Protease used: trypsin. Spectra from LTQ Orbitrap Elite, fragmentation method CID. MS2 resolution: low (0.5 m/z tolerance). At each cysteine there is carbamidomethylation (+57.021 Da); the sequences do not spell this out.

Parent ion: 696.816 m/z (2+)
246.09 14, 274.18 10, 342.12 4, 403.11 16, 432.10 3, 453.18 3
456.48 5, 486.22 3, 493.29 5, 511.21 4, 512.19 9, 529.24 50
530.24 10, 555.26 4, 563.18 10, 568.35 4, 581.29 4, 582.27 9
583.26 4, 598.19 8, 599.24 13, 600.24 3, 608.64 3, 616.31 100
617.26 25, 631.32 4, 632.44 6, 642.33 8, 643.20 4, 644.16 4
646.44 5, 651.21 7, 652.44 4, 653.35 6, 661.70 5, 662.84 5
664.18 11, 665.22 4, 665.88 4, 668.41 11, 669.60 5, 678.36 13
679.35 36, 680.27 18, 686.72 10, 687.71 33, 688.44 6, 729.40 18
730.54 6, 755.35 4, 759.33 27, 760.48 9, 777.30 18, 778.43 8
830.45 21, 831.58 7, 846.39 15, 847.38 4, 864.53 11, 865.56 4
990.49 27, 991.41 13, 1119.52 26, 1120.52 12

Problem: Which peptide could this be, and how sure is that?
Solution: CLECTISPNGNK 0.99

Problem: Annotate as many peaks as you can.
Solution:
mz,ion
432.10,y(4)
529.24,y(5)
616.31,y(6)
729.40,y(7)
830.45,y(8)
990.49,y(9)
1119.52,y(10)
274.18,b(2)
403.11,b(3)
563.18,b(4)
664.18,b(5)
777.30,b(6)
511.21,y(5)-H2O
512.19,y(5)-NH3
599.24,y(6)-NH3
759.33,b(6)-H2O
846.39,b(7)-H2O
246.09,a(2)
687.71,p-H2O²⁺
530.24,y(5) iso1
600.24,y(6)-NH3 iso1
617.26,y(6) iso1
665.22,b(5) iso1
730.54,y(7) iso1
760.48,b(6)-H2O iso1
778.43,b(6) iso1
831.58,y(8) iso1
847.38,b(7)-H2O iso1
991.41,y(9) iso1
1120.52,y(10) iso1

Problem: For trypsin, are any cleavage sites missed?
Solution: The peptide contains none.

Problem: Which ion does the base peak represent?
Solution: m/z 616.31 is labelled y(6), which refers to the last 6 residues (SPNGNK), charge 1+.

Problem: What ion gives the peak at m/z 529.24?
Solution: Ion y(5) is the peak at m/z 529.24: the last 5 residues (PNGNK), charge 1+.

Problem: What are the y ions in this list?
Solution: y4, y5, y6, y7, y8, y9 and y10.